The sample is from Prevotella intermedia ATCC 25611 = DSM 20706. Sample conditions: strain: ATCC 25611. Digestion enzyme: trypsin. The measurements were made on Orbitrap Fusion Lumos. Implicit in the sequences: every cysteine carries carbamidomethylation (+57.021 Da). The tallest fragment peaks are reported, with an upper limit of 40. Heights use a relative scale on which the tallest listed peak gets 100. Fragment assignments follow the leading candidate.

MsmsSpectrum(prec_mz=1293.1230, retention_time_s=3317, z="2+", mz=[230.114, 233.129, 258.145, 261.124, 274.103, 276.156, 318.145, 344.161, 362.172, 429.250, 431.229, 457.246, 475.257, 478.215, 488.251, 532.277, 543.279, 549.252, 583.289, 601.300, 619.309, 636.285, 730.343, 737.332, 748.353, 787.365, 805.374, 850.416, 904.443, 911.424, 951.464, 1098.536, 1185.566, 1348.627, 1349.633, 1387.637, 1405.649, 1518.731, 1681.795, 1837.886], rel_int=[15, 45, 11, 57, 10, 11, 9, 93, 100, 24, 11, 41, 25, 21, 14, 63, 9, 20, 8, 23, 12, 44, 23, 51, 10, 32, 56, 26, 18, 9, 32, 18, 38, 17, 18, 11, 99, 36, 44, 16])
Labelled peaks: 276.156 -> y2 +EK, 478.215 -> y4 +SD, 549.252 -> y5 +A, 636.285 -> y6 +S, 737.332 -> y7 +T, 850.416 -> y8 +L, 951.464 -> y9 +T, 1098.536 -> y10 +F, 1185.566 -> y11 +S, 1348.627 -> y12 +Y, 1405.649 -> y13 +G, 1518.731 -> y14 +I, 1681.795 -> y15 +Y, 1837.886 -> y17 +GV, 261.124 -> b2 +[+26.0157]-AY, 362.172 -> b3 +T, 475.257 -> b4 +I, 532.277 -> b5 +G, 619.309 -> b6 +S, 748.353 -> b7 +E, 805.374 -> b8 +G, 904.443 -> b9 +V, 258.145 -> y2-H2O, 1387.637 -> y13-H2O, 344.161 -> b3-H2O, 457.246 -> b4-H2O, 601.300 -> b6-H2O, 730.343 -> b7-H2O, 787.365 -> b8-H2O, 233.129 -> a2, 274.103 -> int GSE, 1349.633 -> y12 isotope
ID: [+26.0157]-AYTIGSEGVYIGYSFTLTSASDEK
P(correct): 0.90
PTMs: an acetaldehyde adduct on the N-terminus
Precursor error: +3.6 ppm
Share of listed intensity explained: 92%
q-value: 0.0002
Observed mass: 2584.231 Da
Residues the ladder does not order: A1-Y2, S21-D22, E23-K24